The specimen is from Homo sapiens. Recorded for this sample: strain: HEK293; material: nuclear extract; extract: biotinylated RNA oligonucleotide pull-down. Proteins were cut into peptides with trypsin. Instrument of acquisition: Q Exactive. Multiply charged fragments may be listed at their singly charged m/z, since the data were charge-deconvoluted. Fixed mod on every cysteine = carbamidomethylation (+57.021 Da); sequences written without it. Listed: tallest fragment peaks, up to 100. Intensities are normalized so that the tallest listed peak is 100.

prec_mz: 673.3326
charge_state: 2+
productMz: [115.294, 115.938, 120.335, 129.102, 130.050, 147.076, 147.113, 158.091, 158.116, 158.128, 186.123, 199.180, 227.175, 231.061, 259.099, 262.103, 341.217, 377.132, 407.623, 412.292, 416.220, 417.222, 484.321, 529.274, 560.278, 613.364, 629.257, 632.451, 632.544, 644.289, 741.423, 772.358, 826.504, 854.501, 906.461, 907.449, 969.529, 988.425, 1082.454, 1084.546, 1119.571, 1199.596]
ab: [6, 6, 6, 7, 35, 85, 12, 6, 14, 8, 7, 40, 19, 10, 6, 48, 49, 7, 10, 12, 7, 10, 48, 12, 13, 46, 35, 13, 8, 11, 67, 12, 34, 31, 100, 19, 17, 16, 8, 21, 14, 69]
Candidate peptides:
1) RTLLEQLDDDQ	almost certain, 99%
Backbone bonds with an ion: 7 of 10 | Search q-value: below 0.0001 | Protein's organism: Homo sapiens | Observed mass: 1344.651 Da
Annotation:
y1-NH3: 130.050
y1: 147.076
int LL-CO: 199.180
int LL: 227.175
int DD: 231.061
y2: 262.103
y3: 377.132
b4: 484.321
b5: 613.364
b6: 741.423
b7: 854.501
b8: 969.529
b9: 1084.546
b10: 1199.596